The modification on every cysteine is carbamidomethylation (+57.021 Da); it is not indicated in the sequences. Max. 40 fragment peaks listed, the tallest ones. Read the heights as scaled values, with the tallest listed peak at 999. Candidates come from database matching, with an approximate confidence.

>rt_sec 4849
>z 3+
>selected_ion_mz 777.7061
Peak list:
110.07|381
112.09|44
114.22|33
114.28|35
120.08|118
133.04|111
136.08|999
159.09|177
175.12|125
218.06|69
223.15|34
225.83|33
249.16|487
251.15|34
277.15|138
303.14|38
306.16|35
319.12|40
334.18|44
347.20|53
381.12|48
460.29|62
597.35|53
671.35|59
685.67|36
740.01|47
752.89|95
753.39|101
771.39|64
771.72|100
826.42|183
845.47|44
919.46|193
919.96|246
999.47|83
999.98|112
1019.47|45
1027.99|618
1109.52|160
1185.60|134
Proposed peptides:
#1 LYGCWFYRPNETFHLATR - very strong, 99%
Precursor mass error: -3.9 ppm; Matched intensity: 92%; Cleavages seen: 13 of 17; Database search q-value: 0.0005; Organism: Homo sapiens; Precursor neutral mass: 2330.096 Da; Specificity: one end was not made by the enzyme; Stretches of unproven order: P9-E11, T12-F13, A16-T17
Assigned peaks: 110.07 [Imm-H] | 112.09 [Imm-R-NH3] | 120.08 [Imm-F] | 133.04 [Imm-C(cam)] | 136.08 [Imm-Y] | 159.09 [Imm-W] | 175.12 [y(1)] | 218.06 [internal-GC] | 223.15 [internal-HL-CO] | 249.16 [a(2)] | 251.15 [internal-HL] | 277.15 [b(2)] | 334.18 [b(3)] | 347.20 [y(3)] | 381.12 [internal-YGC] | 460.29 [y(4)] | 597.35 [y(5)] | 671.35 [y(11)++] | 740.01 [y(17)+++] | 752.89 [y(12)++] | 753.39 [y(12)++ M+1] | 826.42 [y(13)++] | 845.47 [y(7)] | 919.46 [y(14)++] | 919.96 [y(14)++ M+1] | 999.47 [y(15)++] | 999.98 [y(15)++ M+1] | 1019.47 [b(16)-H2O++] | 1027.99 [y(16)++] | 1109.52 [y(17)++] | 1185.60 [y(10)]

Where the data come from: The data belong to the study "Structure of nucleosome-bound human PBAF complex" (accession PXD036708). Sample species: Homo sapiens. Conditions of this sample: strain: Expi293F; material: purified recombinant PBAF complex bound to acetylated nucleosome; treatment: DSS cross-linking with ADP-BeF3. Digestion was done with trypsin. Spectra were acquired by HCD fragmentation; the instrument was Q Exactive.